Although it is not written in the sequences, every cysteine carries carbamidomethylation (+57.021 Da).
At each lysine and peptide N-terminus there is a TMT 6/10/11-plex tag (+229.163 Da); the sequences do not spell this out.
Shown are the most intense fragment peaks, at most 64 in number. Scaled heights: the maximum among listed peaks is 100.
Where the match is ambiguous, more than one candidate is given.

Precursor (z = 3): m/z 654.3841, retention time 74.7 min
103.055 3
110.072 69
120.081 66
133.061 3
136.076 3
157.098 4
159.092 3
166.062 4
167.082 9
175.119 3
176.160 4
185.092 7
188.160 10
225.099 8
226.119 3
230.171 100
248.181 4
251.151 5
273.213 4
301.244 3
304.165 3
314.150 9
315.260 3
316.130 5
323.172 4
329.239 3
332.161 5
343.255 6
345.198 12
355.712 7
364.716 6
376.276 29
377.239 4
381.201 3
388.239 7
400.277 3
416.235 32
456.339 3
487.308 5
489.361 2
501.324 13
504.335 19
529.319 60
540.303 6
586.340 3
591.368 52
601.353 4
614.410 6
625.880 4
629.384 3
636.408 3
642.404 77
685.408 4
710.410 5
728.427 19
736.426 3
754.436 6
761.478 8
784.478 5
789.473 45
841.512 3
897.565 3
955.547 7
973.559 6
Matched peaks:
mz,ion
110.072,H immonium
120.081,F immonium
157.098,int. PS-CO
167.082,int. PS-H2O
185.092,int. PS
225.099,int. HS
230.171,intact tag
251.151,int. IH
314.150,int. FPS-H2O
332.161,int. FPS
345.198,b1+
355.712,y4-H2O++
364.716,y4++
376.276,y1+
388.239,a2+
416.235,b2+
487.308,y2-NH3+
501.324,a3+
504.335,y2+
529.319,b3+
591.368,y3+
614.410,a4+
642.404,b4+
710.410,y4-H2O+
728.427,y4+
761.478,a5+
789.473,b5+
841.512,y5+
955.547,b7-H2O+
973.559,b7+
Proposed peptide: DAILFPSFIHSQK
Conf.: low
Other contenders: DALLFPSFIHSQK (low)
These differ only by I and L, which have the same mass.

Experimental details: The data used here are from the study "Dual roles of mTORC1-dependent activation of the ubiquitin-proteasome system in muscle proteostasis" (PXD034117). Taxonomy: Mus musculus. Sample details: material: skeletal muscle. The protease here was trypsin. The instrument in this experiment was Q Exactive HF.